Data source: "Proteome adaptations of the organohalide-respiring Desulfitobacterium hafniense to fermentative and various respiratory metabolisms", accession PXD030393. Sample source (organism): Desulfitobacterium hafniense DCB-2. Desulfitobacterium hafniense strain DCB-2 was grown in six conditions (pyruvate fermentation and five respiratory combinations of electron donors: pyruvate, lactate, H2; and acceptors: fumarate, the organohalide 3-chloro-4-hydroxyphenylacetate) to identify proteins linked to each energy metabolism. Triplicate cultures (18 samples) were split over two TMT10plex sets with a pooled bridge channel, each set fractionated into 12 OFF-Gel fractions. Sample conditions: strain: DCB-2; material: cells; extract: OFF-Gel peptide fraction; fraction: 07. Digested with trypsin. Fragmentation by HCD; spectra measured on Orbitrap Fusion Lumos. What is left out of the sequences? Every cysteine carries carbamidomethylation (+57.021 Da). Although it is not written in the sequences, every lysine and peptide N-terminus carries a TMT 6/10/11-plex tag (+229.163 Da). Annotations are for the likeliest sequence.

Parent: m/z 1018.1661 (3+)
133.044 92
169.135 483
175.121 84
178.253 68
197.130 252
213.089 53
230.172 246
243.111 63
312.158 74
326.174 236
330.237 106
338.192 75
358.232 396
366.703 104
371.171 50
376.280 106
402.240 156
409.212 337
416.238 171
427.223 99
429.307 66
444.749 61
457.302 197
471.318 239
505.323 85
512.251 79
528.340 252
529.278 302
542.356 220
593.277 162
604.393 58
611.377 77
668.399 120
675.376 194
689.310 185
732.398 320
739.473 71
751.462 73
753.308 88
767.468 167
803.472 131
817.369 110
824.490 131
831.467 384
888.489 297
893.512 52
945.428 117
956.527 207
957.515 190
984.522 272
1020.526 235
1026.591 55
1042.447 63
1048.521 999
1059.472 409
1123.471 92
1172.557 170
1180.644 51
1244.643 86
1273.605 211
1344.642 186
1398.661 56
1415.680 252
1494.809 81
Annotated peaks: 175.121 = y1 +R | 593.277 = y5 | 753.308 = y6 +C | 1123.471 = y9 +NQQ | 358.232 = b1 +Q | 457.302 = b2 +V | 528.340 = b3 +A | 675.376 = b4 +M(+15.99) | 732.398 = b5 +G | 831.467 = b6 +V | 888.489 = b7 +G | 1048.521 = b8 +C | 1244.643 = b10 +PV | 529.278 = y5-CH4SO | 689.310 = y6-CH4SO | 817.369 = y7-CH4SO | 945.428 = y8-CH4SO | 1059.472 = y9-CH4SO | 1172.557 = y10-CH4SO | 1273.605 = y11-CH4SO | 1344.642 = y12-CH4SO | 1415.680 = y13-CH4SO | 611.377 = b4-CH4SO | 668.399 = b5-CH4SO | 767.468 = b6-CH4SO | 824.490 = b7-CH4SO | 984.522 = b8-CH4SO | 1180.644 = b10-CH4SO | 330.237 = a1 | 429.307 = a2 | 803.472 = a6 | 1020.526 = a8 | 326.174 = int. PVE | 371.171 = int. NQQ | 427.223 = int. PVET | 133.044 = immonium C(cam) | 230.172 = tag ion
Sequences that fit:
- QVAM(+15.99)GVGCPVETVAATINQQCPSSM(+15.99)R | 99%
Modifications: oxidation on M4 and oxidation on M25; Molecular formula: C121[13C]4H211N36[15N]O43S4; Error: +10.3 ppm; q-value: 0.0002; Protein: Acetyl-CoA acetyltransferase (Dhaf_3545, B8FQA2); Location: 68-93; Observed mass: 3051.476 Da